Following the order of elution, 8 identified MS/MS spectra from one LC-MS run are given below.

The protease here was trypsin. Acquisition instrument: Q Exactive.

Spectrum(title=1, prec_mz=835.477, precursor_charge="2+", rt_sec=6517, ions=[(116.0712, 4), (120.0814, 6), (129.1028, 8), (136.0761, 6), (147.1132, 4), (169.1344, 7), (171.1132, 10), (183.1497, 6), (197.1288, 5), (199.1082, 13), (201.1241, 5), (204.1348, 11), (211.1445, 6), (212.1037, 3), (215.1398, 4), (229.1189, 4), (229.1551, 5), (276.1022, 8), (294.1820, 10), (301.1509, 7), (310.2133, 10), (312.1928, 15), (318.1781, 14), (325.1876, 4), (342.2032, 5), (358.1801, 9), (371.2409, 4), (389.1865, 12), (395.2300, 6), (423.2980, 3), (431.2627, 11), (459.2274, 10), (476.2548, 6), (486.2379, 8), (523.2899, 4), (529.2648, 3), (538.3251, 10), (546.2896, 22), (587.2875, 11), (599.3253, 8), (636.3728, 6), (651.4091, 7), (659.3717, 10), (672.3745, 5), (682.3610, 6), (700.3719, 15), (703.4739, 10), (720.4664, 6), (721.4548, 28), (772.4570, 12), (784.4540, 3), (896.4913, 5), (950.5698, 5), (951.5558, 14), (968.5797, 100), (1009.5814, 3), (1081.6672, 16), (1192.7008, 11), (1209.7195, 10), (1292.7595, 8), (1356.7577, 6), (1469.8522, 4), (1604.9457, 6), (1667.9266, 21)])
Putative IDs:
* TPLM(ox)QLPVLIDLNGK at M+2 - 99%
PTMs: oxidation on M4
Cleavages seen: 12 of 14
Measured neutral mass: 1668.939 Da (M+2 peak)
Assignments: 129.1028 y1-H2O, 147.1132 y1, 169.1344 PV-CO internal, 171.1132 a2, 183.1497 PL-CO internal, 197.1288 PV internal, 199.1082 b2, 201.1241 ID-CO internal, 204.1348 y2, 211.1445 PL internal, 229.1189 ID internal, 276.1022 M(ox)Q internal, 294.1820 b3-H2O, 301.1509 y3-NH3, 310.2133 LPV internal, 312.1928 b3, 318.1781 y3, 342.2032 LID internal, 358.1801 PLM(ox) internal, 389.1865 LM(ox)Q internal, 395.2300 b4-CH4SO, 423.2980 LPVL internal, 431.2627 y4, 459.2274 b4, 486.2379 PLM(ox)Q internal, 523.2899 b5-CH4SO, 529.2648 y5-NH3, 538.3251 PVLID internal, 546.2896 y5, 587.2875 b5, 599.3253 PLM(ox)QL internal, 636.3728 b6-CH4SO, 651.4091 PVLIDL internal, 659.3717 y6, 672.3745 a6, 682.3610 b6-H2O, 700.3719 b6, 772.4570 y7, 896.4913 b8, 950.5698 y9-H2O, 951.5558 y9-NH3, 968.5797 y9, 1009.5814 b9, 1081.6672 y10, 1192.7008 y11-NH3, 1209.7195 y11, 1292.7595 y12-CH4SO, 1356.7577 y12, 1469.8522 y13

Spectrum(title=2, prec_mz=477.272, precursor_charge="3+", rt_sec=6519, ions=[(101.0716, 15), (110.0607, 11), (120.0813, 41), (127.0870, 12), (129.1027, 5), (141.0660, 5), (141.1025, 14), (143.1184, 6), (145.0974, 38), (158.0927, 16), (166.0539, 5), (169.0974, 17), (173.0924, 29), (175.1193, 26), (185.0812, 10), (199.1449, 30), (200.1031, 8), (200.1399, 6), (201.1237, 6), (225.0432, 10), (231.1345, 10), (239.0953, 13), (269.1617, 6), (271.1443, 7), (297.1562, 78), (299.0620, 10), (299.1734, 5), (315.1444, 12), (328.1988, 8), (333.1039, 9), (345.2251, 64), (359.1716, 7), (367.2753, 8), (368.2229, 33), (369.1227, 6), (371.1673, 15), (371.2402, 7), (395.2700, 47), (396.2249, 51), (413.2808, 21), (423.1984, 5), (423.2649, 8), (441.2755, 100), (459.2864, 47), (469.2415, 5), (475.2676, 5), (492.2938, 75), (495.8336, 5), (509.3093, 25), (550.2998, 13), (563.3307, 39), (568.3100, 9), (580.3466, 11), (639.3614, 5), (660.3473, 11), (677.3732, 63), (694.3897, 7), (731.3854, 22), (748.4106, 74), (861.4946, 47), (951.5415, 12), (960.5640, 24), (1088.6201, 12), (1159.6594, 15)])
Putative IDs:
* ATPAQVLANAFGLR at M+1 - 99%
PTMs: none
Cleavages seen: 11 of 13
Measured neutral mass: 1428.794 Da (M+1 peak)
Assignments: 101.0716 Imm-Q, 120.0813 Imm-F, 141.1025 PA-CO internal, 145.0974 a2, 158.0927 y1-NH3, 169.0974 PA internal, 173.0924 b2, 175.1193 y1, 200.1031 AQ internal, 297.1562 PAQ internal, 299.1734 AQV internal, 328.1988 y3-NH3, 345.2251 y3, 396.2249 PAQV internal, 469.2415 b5, 475.2676 y4-NH3, 492.2938 y4, 509.3093 PAQVL internal, 550.2998 b6-H2O, 563.3307 y5, 568.3100 b6, 580.3466 PAQVLA internal, 660.3473 y6-NH3, 677.3732 y6, 731.3854 y7-NH3, 748.4106 y7, 861.4946 y8, 960.5640 y9, 1088.6201 y10, 1159.6594 y11

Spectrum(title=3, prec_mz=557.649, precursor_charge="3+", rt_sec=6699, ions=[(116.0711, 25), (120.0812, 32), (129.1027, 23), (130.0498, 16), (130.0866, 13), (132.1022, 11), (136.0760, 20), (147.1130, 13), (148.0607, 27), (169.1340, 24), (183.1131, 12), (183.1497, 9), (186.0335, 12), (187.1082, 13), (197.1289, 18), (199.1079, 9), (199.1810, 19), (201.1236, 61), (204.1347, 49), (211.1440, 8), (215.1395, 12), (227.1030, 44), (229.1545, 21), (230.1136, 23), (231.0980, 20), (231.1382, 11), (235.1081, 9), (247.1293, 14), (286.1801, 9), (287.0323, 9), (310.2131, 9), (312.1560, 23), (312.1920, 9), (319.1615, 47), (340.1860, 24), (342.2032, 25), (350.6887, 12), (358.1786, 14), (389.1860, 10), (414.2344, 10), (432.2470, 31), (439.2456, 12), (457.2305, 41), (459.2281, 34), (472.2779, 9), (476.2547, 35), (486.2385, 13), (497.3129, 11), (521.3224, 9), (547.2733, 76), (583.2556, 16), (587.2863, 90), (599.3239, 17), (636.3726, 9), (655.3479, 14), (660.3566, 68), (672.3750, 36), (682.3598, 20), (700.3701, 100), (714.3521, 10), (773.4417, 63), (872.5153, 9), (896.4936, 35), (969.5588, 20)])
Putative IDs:
* TPLM(ox)QLPVLIDLN(deam)GK at M+2 - 90%
PTMs: oxidation on M4 and deamidation on N13
Cleavages seen: 13 of 14
Measured neutral mass: 1669.925 Da (M+2 peak)
Assignments: 129.1027 y1-H2O, 130.0866 y1-NH3, 147.1130 y1, 169.1340 PV-CO internal, 183.1497 PL-CO internal, 187.1082 y2-NH3, 197.1289 PV internal, 199.1079 b2, 204.1347 y2, 211.1440 PL internal, 310.2131 LPV internal, 312.1920 b3, 319.1615 y3, 342.2032 LID internal, 358.1786 PLM(ox) internal, 389.1860 LM(ox)Q internal, 414.2344 y4-H2O, 432.2470 y4, 457.2305 IDLN(deam) internal, 459.2281 b4, 486.2385 PLM(ox)Q internal, 547.2733 y5, 587.2863 b5, 599.3239 PLM(ox)QL internal, 636.3726 b6-CH4SO, 660.3566 y6, 672.3750 a6, 682.3598 b6-H2O, 700.3701 b6, 773.4417 y7, 872.5153 y8, 896.4936 b8, 969.5588 y9

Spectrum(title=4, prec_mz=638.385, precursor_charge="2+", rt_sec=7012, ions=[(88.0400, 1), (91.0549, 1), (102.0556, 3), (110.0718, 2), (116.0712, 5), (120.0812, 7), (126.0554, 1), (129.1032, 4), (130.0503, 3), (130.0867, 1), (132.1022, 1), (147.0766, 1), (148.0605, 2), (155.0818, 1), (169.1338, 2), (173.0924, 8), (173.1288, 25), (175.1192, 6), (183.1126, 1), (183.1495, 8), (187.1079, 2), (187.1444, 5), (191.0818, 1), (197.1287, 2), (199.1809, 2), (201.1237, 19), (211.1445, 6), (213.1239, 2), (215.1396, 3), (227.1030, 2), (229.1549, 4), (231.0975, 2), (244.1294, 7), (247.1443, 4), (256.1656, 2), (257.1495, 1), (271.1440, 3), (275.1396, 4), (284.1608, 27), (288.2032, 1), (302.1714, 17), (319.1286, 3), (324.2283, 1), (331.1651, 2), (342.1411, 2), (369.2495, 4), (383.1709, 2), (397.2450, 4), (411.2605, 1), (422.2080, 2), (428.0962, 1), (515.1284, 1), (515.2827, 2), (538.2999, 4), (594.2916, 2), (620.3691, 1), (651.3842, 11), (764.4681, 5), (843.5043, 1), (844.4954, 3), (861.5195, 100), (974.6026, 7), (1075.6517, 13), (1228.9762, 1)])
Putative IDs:
* SLTLPILSYLR - 99%
PTMs: none
Cleavages seen: 8 of 10
Measured neutral mass: 1274.755 Da
Cleavage: one end was not made by the enzyme
Assignments: 173.1288 a2, 175.1192 y1, 183.1126 b2-H2O, 183.1495 LP-CO internal, 187.1444 LT-CO internal, 197.1287 LT-H2O internal, 201.1237 b2, 211.1445 LP internal, 215.1396 LT internal, 284.1608 b3-H2O, 288.2032 y2, 302.1714 b3, 324.2283 LPI internal, 397.2450 b4-H2O, 411.2605 PILS internal, 538.2999 y4, 651.3842 y5, 764.4681 y6, 843.5043 y7-H2O, 844.4954 y7-NH3, 861.5195 y7, 974.6026 y8, 1075.6517 y9

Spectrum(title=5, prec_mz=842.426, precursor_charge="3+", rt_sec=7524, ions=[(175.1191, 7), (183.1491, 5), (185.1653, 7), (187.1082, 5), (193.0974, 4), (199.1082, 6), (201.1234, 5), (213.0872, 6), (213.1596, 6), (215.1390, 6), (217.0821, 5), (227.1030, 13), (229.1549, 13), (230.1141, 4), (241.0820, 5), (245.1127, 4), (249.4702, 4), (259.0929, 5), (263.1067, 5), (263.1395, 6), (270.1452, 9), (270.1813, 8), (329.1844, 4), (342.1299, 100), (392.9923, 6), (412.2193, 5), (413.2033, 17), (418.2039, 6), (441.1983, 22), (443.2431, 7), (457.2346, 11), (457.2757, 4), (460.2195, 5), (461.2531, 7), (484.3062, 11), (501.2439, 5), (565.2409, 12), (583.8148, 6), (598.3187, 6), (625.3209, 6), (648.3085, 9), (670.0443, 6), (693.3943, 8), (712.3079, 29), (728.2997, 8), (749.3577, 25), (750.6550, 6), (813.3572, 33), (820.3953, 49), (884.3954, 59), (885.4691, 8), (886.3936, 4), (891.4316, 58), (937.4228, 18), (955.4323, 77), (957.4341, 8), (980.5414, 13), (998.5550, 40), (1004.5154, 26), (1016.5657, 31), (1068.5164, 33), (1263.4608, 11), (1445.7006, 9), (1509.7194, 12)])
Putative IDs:
* LVGATSSLSSIPEDVIAATFNM(ox)ER at M+1 - 90%
PTMs: oxidation on M22
Cleavages seen: 10 of 23
Measured neutral mass: 2524.256 Da (M+1 peak)
Assignments: 175.1191 y1, 185.1653 a2, 213.1596 b2, 230.1141 GAT internal, 270.1813 b3, 329.1844 VGAT internal, 342.1299 PED internal, 441.1983 PEDV internal, 501.2439 y4-CH4SO, 565.2409 y4, 598.3187 b7-H2O, 625.3209 PEDVIA internal, 648.3085 y5-CH4SO, 712.3079 y5, 749.3577 y6-CH4SO, 813.3572 y6, 820.3953 y7-CH4SO, 884.3954 y7, 885.4691 b10-H2O, 891.4316 y8-CH4SO, 937.4228 y8-H2O, 955.4323 y8, 998.5550 b11-H2O, 1004.5154 y9-CH4SO, 1016.5657 b11, 1068.5164 y9

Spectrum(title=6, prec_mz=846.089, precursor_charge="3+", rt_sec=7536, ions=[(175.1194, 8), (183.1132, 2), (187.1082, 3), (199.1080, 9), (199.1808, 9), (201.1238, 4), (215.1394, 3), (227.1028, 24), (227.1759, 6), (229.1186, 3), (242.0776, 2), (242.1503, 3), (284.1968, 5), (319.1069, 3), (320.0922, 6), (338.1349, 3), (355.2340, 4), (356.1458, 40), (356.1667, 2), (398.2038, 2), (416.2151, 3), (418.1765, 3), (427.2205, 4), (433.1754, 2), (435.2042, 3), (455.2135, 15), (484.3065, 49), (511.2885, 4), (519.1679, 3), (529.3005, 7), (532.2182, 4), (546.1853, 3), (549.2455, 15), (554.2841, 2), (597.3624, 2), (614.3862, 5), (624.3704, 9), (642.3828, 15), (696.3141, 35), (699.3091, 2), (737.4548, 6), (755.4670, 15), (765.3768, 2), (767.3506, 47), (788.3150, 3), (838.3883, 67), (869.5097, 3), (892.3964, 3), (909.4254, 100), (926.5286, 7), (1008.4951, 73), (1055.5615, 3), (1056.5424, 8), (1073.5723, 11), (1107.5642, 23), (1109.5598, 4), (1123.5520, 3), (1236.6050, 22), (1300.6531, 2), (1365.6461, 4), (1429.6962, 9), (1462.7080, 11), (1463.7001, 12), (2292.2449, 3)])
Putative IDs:
* LLGASSLINGM(ox)PEEVVAAAFNMER at M+1 - 99%
PTMs: oxidation on M11
Cleavages seen: 20 of 23
Measured neutral mass: 2535.245 Da (M+1 peak)
Assignments: 175.1194 y1, 183.1132 SL-H2O internal, 199.1080 PE-CO internal, 199.1808 a2, 201.1238 SL internal, 227.1028 PE internal, 227.1759 b2, 229.1186 EV internal, 242.1503 LGA internal, 284.1968 b3, 319.1069 NGM(ox) internal, 338.1349 PEE-H2O internal, 355.2340 b4, 356.1458 PEE internal, 418.1765 y3-NH3, 435.2042 y3, 455.2135 y8^2, 511.2885 b6-H2O, 529.3005 b6, 532.2182 y4-NH3, 549.2455 y4, 554.2841 y10^2, 614.3862 a7, 624.3704 b7-H2O, 642.3828 b7, 696.3141 y5, 737.4548 b8-H2O, 755.4670 b8, 767.3506 y6, 838.3883 y7, 869.5097 b9, 892.3964 y8-NH3, 909.4254 y8, 926.5286 b10, 1008.4951 y9, 1055.5615 b11-H2O, 1056.5424 b11-NH3, 1073.5723 b11, 1107.5642 y10, 1236.6050 y11, 1365.6461 y12, 1462.7080 y13, 1463.7001 y13+i

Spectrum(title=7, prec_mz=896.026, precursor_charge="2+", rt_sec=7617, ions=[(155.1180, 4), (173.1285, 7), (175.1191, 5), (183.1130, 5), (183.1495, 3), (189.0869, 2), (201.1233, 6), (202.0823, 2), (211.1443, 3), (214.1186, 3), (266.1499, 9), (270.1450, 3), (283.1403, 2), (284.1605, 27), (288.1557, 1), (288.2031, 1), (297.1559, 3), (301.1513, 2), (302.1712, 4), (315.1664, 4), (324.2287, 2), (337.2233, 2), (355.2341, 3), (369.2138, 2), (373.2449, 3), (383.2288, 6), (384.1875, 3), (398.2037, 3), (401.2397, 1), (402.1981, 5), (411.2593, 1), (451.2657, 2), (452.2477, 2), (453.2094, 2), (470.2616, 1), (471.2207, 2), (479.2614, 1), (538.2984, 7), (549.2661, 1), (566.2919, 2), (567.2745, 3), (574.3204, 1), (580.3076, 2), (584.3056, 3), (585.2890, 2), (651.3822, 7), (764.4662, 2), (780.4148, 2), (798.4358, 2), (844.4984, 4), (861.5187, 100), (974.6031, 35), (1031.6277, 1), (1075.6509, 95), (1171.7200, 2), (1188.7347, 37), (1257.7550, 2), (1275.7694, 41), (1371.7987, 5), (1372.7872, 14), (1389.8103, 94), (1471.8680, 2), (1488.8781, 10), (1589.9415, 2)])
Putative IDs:
* ISTVNSLTLPILSYLR at M+1 - 99%
PTMs: none
Cleavages seen: 14 of 15
Measured neutral mass: 1790.037 Da (M+1 peak)
Assignments: 173.1285 a2, 175.1191 y1, 183.1130 b2-H2O, 183.1495 LP-CO internal, 189.0869 ST internal, 201.1233 b2, 202.0823 NS internal, 211.1443 LP internal, 214.1186 VN internal, 270.1450 STV-H2O internal, 283.1403 VNS-H2O internal, 284.1605 b3-H2O, 288.1557 STV internal, 288.2031 y2, 297.1559 TVN-H2O internal, 301.1513 VNS internal, 302.1712 b3, 315.1664 TVN internal, 324.2287 LPI internal, 373.2449 a4, 383.2288 b4-H2O, 401.2397 b4, 402.1981 STVN internal, 411.2593 PILS internal, 451.2657 y3, 538.2984 y4, 574.3204 PILSY internal, 584.3056 b6-H2O, 585.2890 b6-NH3, 651.3822 y5, 764.4662 y6, 798.4358 b8-H2O, 844.4984 y7-NH3, 861.5187 y7, 974.6031 y8, 1075.6509 y9, 1188.7347 y10, 1257.7550 y11-H2O, 1275.7694 y11, 1371.7987 y12-H2O, 1372.7872 y12-NH3, 1389.8103 y12, 1488.8781 y13

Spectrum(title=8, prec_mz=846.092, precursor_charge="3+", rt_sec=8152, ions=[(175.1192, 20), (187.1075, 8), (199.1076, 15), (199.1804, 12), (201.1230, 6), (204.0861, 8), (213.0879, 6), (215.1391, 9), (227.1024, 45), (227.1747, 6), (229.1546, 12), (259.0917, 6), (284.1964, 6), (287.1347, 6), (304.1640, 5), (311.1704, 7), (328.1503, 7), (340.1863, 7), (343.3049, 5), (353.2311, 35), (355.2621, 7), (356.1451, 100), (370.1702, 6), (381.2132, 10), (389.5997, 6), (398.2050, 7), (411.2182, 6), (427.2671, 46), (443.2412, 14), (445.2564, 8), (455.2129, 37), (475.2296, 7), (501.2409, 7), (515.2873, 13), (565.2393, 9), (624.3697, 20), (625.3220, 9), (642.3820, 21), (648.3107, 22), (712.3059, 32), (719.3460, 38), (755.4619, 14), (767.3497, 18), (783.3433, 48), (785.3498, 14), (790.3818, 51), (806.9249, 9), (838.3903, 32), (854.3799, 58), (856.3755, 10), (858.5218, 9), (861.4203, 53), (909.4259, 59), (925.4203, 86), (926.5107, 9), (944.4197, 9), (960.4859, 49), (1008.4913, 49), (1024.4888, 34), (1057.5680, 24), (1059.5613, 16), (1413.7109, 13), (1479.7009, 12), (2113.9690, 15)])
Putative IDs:
* LLGASSLINGMPEEVVAAAFNM(ox)ER at M+1 - 99%
PTMs: oxidation on M22
Cleavages seen: 13 of 23
Measured neutral mass: 2535.254 Da (M+1 peak)
Assignments: 175.1192 y1, 199.1804 a2, 227.1747 b2, 284.1964 b3, 287.1347 y2-NH3, 304.1640 y2, 356.1451 PEE internal, 455.2129 PEEV internal, 501.2409 y4-CH4SO, 565.2393 y4, 624.3697 b7-H2O, 625.3220 PEEVVA internal, 642.3820 b7, 648.3107 y5-CH4SO, 712.3059 y5, 719.3460 y6-CH4SO, 755.4619 b8, 783.3433 y6, 790.3818 y7-CH4SO, 854.3799 y7, 861.4203 y8-CH4SO, 925.4203 y8, 960.4859 y9-CH4SO, 1024.4888 y9, 1057.5680 b11, 1059.5613 y10-CH4SO